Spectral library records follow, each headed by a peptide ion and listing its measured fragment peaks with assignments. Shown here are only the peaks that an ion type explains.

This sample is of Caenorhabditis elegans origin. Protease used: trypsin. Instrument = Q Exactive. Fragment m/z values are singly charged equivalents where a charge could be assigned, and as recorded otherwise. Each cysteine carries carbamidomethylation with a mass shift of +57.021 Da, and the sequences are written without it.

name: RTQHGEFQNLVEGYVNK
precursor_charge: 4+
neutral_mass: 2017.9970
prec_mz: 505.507
mz: [147.112,261.159,386.214,428.707,483.729,523.279,541.247,562.283,709.338,709.345,856.403,984.462,1098.507]
ab: [509,999,46,231,79,55,78,68,299,324,50,444,588]
ann: ["y1","y2","b3","b7^2","b8-H2O^2","b4","b9-NH3^2","b5-H2O","b6","y6","b7","b8","b9"]
Assignment confidence: high, 99%